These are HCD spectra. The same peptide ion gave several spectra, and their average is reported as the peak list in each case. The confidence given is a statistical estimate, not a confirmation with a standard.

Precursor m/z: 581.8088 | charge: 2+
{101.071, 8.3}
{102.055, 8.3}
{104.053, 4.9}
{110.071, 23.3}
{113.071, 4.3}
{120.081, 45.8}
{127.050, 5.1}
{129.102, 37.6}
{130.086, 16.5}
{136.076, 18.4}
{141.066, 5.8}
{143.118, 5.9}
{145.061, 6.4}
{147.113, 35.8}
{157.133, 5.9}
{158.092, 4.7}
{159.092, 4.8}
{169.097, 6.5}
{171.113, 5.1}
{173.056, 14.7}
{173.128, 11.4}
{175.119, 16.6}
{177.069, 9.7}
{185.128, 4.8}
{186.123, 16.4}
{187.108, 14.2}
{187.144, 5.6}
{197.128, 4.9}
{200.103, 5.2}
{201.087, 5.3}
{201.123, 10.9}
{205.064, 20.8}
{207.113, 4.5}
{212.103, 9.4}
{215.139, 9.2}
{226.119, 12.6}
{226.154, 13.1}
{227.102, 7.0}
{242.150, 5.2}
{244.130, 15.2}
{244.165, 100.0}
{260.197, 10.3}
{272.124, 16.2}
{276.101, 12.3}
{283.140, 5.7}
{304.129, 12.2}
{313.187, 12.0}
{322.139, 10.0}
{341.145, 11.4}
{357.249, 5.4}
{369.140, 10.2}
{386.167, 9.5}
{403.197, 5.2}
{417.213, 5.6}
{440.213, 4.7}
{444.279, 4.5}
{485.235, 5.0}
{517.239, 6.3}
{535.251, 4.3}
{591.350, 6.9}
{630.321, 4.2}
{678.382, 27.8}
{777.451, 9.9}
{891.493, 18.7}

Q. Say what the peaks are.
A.
* 147.11 = y1 +K
* 244.17 = y2 +P
* 357.25 = y3 +I
* 444.28 = y4 +S
* 591.35 = y5 +F
* 678.38 = y6 +S
* 777.45 = y7 +V
* 891.49 = y8 +N
* 173.06 = b2 +N(+0.98)G
* 272.12 = b3 +V
* 386.17 = b4 +N
* 485.24 = b5 +V
* 129.10 = y1-H2O
* 130.09 = y1-NH3
* 226.15 = y2-H2O
* 369.14 = b4-NH3
* 145.06 = a2
* 244.13 = a3
* 169.10 = internal VS-H2O
* 173.13 = internal SI-CO
* 187.11 = internal VS
* 201.12 = internal SI
* 304.13 = internal SFS-H2O
* 313.19 = internal VNV
* 322.14 = internal SFS
* 120.08 = imm. F

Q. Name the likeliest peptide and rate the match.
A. N(+0.98)GVNVSFSIPK - 99%

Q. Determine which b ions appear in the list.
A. b2, b3, b4 and b5.

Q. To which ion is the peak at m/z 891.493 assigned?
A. The identity of the m/z 891.493 peak is y8: the last 8 residues (NVSFSIPK), charge 1+.

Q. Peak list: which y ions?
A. y1, y2, y3, y4, y5, y6, y7 and y8.